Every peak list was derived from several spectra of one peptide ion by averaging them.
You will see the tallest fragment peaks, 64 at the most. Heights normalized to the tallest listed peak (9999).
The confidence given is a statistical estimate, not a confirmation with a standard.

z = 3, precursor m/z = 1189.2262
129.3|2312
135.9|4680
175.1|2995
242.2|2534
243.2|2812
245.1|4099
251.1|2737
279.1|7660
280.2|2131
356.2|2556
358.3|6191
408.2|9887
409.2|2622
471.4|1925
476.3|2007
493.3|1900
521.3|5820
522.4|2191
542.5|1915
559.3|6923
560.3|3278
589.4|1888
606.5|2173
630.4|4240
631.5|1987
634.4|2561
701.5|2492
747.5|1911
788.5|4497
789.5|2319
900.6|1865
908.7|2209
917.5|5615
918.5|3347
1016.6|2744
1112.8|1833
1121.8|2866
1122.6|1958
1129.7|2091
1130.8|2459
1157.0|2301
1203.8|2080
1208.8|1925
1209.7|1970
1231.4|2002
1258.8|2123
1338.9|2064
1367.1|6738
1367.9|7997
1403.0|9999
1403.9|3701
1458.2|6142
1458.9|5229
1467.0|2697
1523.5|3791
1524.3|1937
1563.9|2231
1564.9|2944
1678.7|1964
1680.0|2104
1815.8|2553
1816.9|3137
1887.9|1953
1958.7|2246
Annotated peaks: {"immonium Y": 135.9, "y1+": 175.1, "a2+": 251.1, "b2+": 279.1, "b3+": 408.2, "b3+ 13C": 409.2, "b4+": 521.3, "b4+ 13C": 522.4, "y5+": 559.3, "y5+ 13C": 560.3, "y6+": 630.4, "y6+ 13C": 631.5, "b5+": 634.4, "y7+": 701.5, "y8+": 788.5, "y8+ 13C": 789.5, "y17++": 908.7, "y9+": 917.5, "y9+ 13C": 918.5, "y10+": 1016.6, "y11+": 1129.7, "y23++": 1157.0, "y12+": 1258.8, "y27++": 1367.1, "y29++": 1467.0, "y30++": 1523.5, "y15+": 1563.9, "y16+": 1678.7, "y17+": 1815.8, "y17+ 13C": 1816.9, "b18+": 1887.9}
Interpretation: YDELLQ[Deamidated]AGTDFAALVAAHDSSMELVESAAPASER (confident, 99%)
Molecular formula: C153H237N39O57S; Share of listed intensity explained: 53%; Backbone bonds with an ion: 18 of 33; Stretches of unproven order: Y1-D2, Q6-A7, G8-F11, A12-A17, S20-M22, P30-E33

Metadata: Sample origin: Zea mays. Peptide fragmentation: HCD. Fragment masses are of low resolution, good to about 0.5 m/z.